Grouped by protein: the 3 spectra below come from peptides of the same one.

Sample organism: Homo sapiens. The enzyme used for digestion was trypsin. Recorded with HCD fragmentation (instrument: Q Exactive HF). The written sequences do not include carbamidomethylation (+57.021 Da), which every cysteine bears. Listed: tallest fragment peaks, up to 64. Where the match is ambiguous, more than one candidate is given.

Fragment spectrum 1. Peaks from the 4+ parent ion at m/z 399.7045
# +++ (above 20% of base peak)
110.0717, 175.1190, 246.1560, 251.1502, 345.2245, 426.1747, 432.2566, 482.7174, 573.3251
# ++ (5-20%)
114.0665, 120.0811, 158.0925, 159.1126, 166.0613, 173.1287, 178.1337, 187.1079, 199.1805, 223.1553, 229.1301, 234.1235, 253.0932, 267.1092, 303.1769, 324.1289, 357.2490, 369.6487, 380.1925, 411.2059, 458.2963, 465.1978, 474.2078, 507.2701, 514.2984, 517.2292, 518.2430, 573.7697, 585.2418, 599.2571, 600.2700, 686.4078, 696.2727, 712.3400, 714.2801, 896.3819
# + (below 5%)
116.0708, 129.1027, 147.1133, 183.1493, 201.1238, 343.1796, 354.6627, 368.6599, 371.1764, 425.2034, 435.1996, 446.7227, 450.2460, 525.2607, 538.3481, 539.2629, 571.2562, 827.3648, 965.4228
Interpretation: LHEFNAHDLSSVAR (confidence 0.99)
Marked peaks: y1 = 175.1190 | y2 = 246.1560 | y3 = 345.2245 | y4 = 432.2566 | b2 = 251.1502 | b3 = 380.1925 | b6 = 712.3400 | b7(2+) = 425.2034 | b8(2+) = 482.7174 | b9(2+) = 539.2629 | y1-NH3 = 158.0925 | y2-NH3 = 229.1301 | b8-NH3(2+) = 474.2078 | b10-H2O(2+) = 573.7697 | a2 = 223.1553 | int(SV-CO) = 159.1126 | int(LS-CO) = 173.1287 | int(SV) = 187.1079 | int(LS) = 201.1238 | int(HD) = 253.0932 | int(HE) = 267.1092 | int(AHD) = 324.1289 | immonium H = 110.0717 | immonium F = 120.0811

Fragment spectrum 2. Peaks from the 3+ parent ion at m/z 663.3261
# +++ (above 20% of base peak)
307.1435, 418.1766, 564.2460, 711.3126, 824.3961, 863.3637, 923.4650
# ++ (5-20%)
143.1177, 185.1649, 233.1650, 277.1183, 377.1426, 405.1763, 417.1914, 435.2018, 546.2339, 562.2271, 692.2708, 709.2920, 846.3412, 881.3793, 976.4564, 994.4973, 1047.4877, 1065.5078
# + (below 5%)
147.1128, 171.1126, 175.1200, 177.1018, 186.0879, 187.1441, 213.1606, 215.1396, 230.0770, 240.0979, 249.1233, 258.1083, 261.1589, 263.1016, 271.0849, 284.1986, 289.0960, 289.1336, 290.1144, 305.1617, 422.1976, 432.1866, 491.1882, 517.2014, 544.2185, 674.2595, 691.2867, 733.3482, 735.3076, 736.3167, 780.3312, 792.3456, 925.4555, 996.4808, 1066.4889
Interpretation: AGGFNDFATLAVIFEQCK (confidence 0.99)
Marked peaks: y1 = 147.1128 | y2 = 307.1435 | y3 = 435.2018 | y4 = 564.2460 | y5 = 711.3126 | y6 = 824.3961 | y7 = 923.4650 | y8 = 994.4973 | b3 = 186.0879 | b6 = 562.2271 | b7 = 709.2920 | b8 = 780.3312 | b9 = 881.3793 | b11 = 1065.5078 | y2-H2O = 289.1336 | y2-NH3 = 290.1144 | y3-H2O = 417.1914 | y3-NH3 = 418.1766 | y4-H2O = 546.2339 | b6-H2O = 544.2185 | b7-H2O = 691.2867 | b7-NH3 = 692.2708 | b9-H2O = 863.3637 | b10-H2O = 976.4564 | b11-H2O = 1047.4877 | int(AV-CO) = 143.1177 | int(AV) = 171.1126 | int(VI-CO) = 185.1649 | int(TL-CO) = 187.1441 | int(VI) = 213.1606 | int(TL) = 215.1396 | int(ND) = 230.0770 | int(IF-CO) = 233.1650 | int(EQ-H2O) = 240.0979 | int(FE-CO) = 249.1233 | int(EQ) = 258.1083 | int(IF) = 261.1589 | int(DF) = 263.1016 | int(FE) = 277.1183 | int(LAV) = 284.1986 | int(QC) = 289.0960 | int(FND) = 377.1426 | int(FEQ) = 405.1763

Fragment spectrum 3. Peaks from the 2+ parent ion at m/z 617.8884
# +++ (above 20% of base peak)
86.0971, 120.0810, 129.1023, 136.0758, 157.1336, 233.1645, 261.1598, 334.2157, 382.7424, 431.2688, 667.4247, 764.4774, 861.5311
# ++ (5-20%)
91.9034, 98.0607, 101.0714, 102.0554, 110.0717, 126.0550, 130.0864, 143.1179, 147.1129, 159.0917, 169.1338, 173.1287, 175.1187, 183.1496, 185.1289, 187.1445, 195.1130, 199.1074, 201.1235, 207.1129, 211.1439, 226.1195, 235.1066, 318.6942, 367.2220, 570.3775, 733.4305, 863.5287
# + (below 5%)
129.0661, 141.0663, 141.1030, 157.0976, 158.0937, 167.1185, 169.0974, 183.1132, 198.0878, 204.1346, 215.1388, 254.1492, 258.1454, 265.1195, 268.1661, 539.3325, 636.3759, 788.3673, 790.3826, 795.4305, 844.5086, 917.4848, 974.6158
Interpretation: IFLPPPPGIRK (confidence 0.99)
Marked peaks: y1 = 147.1129 | y5 = 570.3775 | y6 = 667.4247 | y6(2+) = 334.2157 | y7 = 764.4774 | y7(2+) = 382.7424 | y8 = 861.5311 | y8(2+) = 431.2688 | y9 = 974.6158 | b2 = 261.1598 | y1-H2O = 129.1023 | y1-NH3 = 130.0864 | y8-NH3 = 844.5086 | a2 = 233.1645 | int(PP-CO) = 167.1185 | int(LP-CO) = 183.1496 | int(PP) = 195.1130 | int(LP) = 211.1439 | int(PGI) = 268.1661 | immonium L/I = 86.0971 | immonium F = 120.0810

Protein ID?
Probable ATP-dependent RNA helicase DHX40 (DHX40, Q8IX18).

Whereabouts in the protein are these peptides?
IFLPPPPGIRK (330-340), AGGFNDFATLAVIFEQCK (547-564), LHEFNAHDLSSVAR (699-712).

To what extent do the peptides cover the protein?
The coverage comes to 43 of 779 residues, or 6%.